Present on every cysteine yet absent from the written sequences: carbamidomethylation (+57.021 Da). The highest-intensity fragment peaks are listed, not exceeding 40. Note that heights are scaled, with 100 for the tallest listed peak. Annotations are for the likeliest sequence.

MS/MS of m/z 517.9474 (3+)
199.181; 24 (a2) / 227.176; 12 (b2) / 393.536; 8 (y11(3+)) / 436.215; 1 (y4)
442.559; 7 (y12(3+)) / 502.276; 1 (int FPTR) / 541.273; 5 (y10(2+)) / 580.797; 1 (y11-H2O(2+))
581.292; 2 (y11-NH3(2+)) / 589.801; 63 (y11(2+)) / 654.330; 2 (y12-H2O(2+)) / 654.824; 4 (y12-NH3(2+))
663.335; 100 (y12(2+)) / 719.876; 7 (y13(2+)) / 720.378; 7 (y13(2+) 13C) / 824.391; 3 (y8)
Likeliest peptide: LIFPTRPGYASSSR (strong)
Monoisotopic mass: 1550.8205 Da; Protein match: Putative aminoacrylate hydrolase RutD (rutD2, A0A0D8FU53); Organism: Ferrimicrobium acidiphilum; Measured neutral mass: 1550.820 Da; Stretches of unproven order: T5-R6, P7-A10, S11-R14

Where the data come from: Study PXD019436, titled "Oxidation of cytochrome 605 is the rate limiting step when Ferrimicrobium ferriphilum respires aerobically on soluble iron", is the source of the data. Organism(s): Ferrimicrobium acidiphilum DSM 19497. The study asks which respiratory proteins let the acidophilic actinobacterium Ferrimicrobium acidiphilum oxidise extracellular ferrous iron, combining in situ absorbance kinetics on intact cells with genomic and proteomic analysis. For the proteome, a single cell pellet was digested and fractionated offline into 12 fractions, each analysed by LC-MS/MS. Recorded for this sample: strain: DSM 19497; material: cells. Cleavage enzyme: trypsin. Mass spectrometer Orbitrap Fusion, fragmentation HCD.